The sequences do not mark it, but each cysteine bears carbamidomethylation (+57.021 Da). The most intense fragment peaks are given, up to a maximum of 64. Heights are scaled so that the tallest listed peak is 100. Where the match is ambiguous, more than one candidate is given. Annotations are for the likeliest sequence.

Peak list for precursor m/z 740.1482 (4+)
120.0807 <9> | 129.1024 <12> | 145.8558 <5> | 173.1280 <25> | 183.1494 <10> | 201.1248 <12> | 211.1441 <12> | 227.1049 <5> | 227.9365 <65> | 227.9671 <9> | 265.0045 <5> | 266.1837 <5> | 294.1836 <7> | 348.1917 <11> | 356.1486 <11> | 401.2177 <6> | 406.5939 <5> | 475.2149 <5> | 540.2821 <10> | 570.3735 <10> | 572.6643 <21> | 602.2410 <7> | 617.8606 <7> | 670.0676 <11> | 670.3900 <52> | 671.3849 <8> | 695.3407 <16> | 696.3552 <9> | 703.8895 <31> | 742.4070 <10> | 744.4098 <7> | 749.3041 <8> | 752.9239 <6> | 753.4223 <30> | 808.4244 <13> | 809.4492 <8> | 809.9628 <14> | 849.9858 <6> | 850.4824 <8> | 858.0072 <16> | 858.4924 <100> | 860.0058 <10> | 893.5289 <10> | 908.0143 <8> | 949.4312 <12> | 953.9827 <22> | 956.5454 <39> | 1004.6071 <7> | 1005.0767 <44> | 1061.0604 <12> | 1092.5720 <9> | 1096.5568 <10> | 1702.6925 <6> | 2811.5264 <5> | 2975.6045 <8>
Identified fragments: 570.3735 -> y5, 617.8606 -> y10(2+), 703.8895 -> y12(2+) +GN(+0.98), 753.4223 -> y13(2+) +V, 809.9628 -> y14(2+) +L, 858.4924 -> y15(2+) +P, 572.6643 -> y15(3+), 908.0143 -> y16(2+) +V, 956.5454 -> y17(2+) +P, 1005.0767 -> y18(2+) +P, 670.3900 -> y18(3+), 201.1248 -> b2 +SI, 348.1917 -> b3 +F, 949.4312 -> b9, 849.9858 -> y15-NH3(2+), 401.2177 -> b4-H2O, 173.1280 -> a2, 183.1494 -> int. PL-CO, 211.1441 -> int. PL, 227.1049 -> int. EP, 294.1836 -> int. PPV, 120.0807 -> immonium F, 850.4824 -> y15-NH3(2+) iso1
Call: SIFASAENEPPVPLVGN(+0.98)WRPPQPLKGR 0.45; SIFASAENEPPVPLVGNWRPPQ(+0.98)PLKGR 0.40
These differ only in where the modification sits.
Precursor neutral mass: 2956.564 Da

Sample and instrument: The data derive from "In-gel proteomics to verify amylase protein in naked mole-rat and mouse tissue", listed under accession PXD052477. Species listed for the study: Mus musculus and Heterocephalus glaber. Digestion enzyme: trypsin. MS instrument: Orbitrap Exploris 480 | fragmentation: HCD.